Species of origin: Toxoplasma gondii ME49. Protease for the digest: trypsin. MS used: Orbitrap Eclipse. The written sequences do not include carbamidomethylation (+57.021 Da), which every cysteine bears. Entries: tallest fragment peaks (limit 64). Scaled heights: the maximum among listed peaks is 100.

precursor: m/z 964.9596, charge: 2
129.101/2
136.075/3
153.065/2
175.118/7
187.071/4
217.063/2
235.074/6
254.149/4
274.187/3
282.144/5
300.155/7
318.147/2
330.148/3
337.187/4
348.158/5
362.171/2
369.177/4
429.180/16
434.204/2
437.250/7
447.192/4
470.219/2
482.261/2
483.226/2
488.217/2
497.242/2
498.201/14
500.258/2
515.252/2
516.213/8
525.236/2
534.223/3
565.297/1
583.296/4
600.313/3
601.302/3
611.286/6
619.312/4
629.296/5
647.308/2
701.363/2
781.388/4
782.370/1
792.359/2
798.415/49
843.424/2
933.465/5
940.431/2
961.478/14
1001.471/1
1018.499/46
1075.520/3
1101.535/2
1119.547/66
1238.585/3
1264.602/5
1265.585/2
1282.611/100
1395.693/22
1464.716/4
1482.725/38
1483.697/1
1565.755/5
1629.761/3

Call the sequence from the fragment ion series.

A neutral mass of 1927.905 Da follows from the precursor at m/z 964.9596 with charge 2+.

Stepping through the y ions from the C-terminus, beginning from water plus a proton (19.018):
y1 175.118: +156.100 = R
y2 274.187: +99.069 = V
y3 437.250: +163.063 = Y
y4 600.313: +163.063 = Y
y5 701.363: +101.050 = T
y6 798.415: +97.052 = P
y7 961.478: +163.063 = Y
y8 1018.499: +57.021 = G
y9 1119.547: +101.048 = T
y10 1282.611: +163.064 = Y
y11 1395.693: +113.082 = L/I
y12 1482.725: +87.032 = S
y13 1629.761: +147.036 = M(+15.99)
Spacing between the final y ion and MH+: 299.15 = a gap that may be L/I + W (this step gives no order)

b ions in order from the N-terminus, measured from a proton (1.007):
b 187.071: +186.064 = a gap that may be W, or A + D, or E + G (this step gives no order)
b 300.155: +113.084 = L/I
b 447.192: +147.037 = M(+15.99)
b 534.223: +87.031 = S
b 647.308: +113.085 = L/I

Sequence with mass gaps: <186.064>LM[+15.9949]SLYTGYPTYYVR. L = Leu or Ile.

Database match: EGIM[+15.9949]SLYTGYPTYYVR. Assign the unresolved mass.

The gap of 186.064 is EG, calculated 186.064.
Total: 1927.903 Da calculated, 1927.905 Da from the precursor.

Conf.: very high, 99%
Assignments: 136.08 is Imm-Y, 175.12 is y1, 187.07 is b2, 217.06 is int M[+15.9949]S-H2O, 235.07 is int M[+15.9949]S, 274.19 is y2, 282.14 is b3-H2O, 300.16 is b3, 318.15 is int GIM[+15.9949], 330.15 is int IM[+15.9949]S-H2O, 348.16 is int IM[+15.9949]S, 362.17 is int YPT, 429.18 is b4-H2O, 437.25 is y3, 447.19 is b4, 516.21 is b5-H2O, 525.24 is int YPTY, 534.22 is b5, 600.31 is y4, 619.31 is a6, 629.30 is b6-H2O, 647.31 is b6, 701.36 is y5, 781.39 is y6-NH3, 792.36 is b7-H2O, 798.42 is y6, 961.48 is y7, 1001.47 is y8-NH3, 1018.50 is y8, 1101.54 is y9-H2O, 1119.55 is y9, 1264.60 is y10-H2O, 1265.59 is y10-NH3, 1282.61 is y10, 1395.69 is y11, 1464.72 is y12-H2O, 1482.73 is y12, 1565.76 is y13-CH4SO, 1629.76 is y13